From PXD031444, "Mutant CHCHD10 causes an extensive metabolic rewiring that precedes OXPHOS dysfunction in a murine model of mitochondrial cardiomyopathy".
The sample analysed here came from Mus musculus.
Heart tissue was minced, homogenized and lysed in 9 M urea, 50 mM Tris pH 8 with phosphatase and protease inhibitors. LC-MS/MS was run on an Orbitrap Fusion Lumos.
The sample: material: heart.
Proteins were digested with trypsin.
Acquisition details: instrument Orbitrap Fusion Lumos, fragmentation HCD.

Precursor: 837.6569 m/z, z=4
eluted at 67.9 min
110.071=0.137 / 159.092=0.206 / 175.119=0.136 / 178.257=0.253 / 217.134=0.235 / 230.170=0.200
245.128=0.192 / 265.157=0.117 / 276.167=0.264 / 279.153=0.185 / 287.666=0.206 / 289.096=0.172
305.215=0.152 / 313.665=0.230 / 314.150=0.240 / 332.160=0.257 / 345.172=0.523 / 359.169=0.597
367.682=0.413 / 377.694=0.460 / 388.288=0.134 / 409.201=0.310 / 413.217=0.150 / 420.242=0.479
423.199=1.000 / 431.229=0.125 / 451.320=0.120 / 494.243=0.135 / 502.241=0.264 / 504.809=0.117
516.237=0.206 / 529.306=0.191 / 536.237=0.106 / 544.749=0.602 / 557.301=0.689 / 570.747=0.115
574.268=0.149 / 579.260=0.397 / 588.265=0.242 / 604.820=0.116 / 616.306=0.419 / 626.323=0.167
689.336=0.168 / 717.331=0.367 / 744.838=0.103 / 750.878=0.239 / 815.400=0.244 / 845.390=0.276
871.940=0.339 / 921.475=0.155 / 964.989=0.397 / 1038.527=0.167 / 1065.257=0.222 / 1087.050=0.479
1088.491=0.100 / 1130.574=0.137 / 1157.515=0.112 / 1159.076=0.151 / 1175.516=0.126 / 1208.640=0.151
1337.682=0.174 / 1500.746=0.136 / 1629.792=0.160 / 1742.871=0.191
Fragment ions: 175.119 y1, 276.167 y2, 616.306 y5, 1208.640 y7, 604.820 y7^2, 1337.682 y8, 1500.746 y9, 750.878 y9^2, 1629.792 y10, 815.400 y10^2, 1742.871 y11, 871.940 y11^2, 921.475 y12^2, 964.989 y13^2, 1038.527 y14^2, 1087.050 y15^2, 1130.574 y16^2, 1159.076 y17^2, 420.242 b1, 557.301 b2, 279.153 b2^2, 717.331 b3, 359.169 b3^2, 845.390 b4, 423.199 b4^2, 516.237 b5^2, 1088.491 b6, 544.749 b6^2, 1175.516 b7, 588.265 b7^2, 536.237 b6-NH3^2, 1157.515 b7-H2O, 579.260 b7-H2O^2, 744.838 b10-H2O^2, 529.306 a2, 689.336 a3, 217.134 int. PF-CO, 245.128 int. PF, 289.096 int. C(+57.02)Q, 314.150 int. SPF-H2O, 332.160 int. SPF, 431.229 int. PFSV, 110.071 imm(H), 159.092 imm(W), 305.215 tag ion
Possible peptides:
1. (+304.21)-DHC(+57.02)QWGSPFSVIEYEC(+57.02)K(+304.21)PNETR (prob. 99%)
Modified residues: a TMTpro tag on the N-terminus, carbamidomethylation on C3, carbamidomethylation on C16 and a TMTpro tag on K17
Formula: C134[13C]14H221N35[15N]4O45S2
Error: -0.3 ppm
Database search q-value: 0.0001
Observed mass: 3346.598 Da
Residues the ladder does not order: C16-K17, P18-E20